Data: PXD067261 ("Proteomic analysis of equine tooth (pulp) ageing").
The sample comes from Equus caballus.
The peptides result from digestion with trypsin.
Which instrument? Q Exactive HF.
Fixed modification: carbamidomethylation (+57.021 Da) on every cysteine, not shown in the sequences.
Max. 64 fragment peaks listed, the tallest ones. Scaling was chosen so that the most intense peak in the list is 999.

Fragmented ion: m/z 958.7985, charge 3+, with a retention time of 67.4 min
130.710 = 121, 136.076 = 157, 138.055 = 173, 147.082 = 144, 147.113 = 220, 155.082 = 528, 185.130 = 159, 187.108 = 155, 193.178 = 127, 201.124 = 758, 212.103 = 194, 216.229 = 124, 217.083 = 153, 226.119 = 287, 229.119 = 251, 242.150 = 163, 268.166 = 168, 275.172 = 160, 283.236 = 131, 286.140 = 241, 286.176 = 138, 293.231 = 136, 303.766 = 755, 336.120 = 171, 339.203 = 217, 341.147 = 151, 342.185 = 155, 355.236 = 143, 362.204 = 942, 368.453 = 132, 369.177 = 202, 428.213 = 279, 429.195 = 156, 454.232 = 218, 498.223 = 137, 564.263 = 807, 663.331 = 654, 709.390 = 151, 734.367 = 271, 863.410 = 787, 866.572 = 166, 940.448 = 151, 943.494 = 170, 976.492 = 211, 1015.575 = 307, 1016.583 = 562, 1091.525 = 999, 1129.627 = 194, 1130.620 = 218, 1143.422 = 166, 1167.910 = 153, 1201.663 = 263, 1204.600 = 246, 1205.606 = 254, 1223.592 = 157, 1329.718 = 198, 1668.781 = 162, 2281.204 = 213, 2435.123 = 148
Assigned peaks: {"y1 +K": 147.113, "y3 +GA": 275.172, "y4 +S": 362.204, "y6 +SD": 564.263, "y7 +V": 663.331, "y8 +A": 734.367, "y9 +E": 863.410, "y10 +L": 976.492, "y11 +D": 1091.525, "y12 +L": 1204.600, "b3 +VGE": 286.140, "y2-NH3": 201.124, "b8-H2O": 709.390, "int. GP": 155.082, "int. AL": 185.130, "int. SV": 187.108, "int. GPG": 212.103, "int. SE": 217.083, "int. AGP": 226.119, "int. LD": 229.119, "int. AGL": 242.150, "int. PGAL": 339.203, "int. AGLL": 355.236, "int. DLEA": 429.195, "int. PGALD": 454.232, "y12 isotope": 1205.606}
Shortlist: {"VGEAGLLSVDCSEAGPGALDLEAVSDSGAK": "90%"}
Modifications: only the fixed ones
Calculated mass: 2873.3600 Da
Intensity explained: 58%
Backbone bonds with an ion: 11 of 29
From protein: Filamin B (FLNB, A0A5F5PVA4)
Position in protein: 1148-1177
Protein's organism: Equus caballus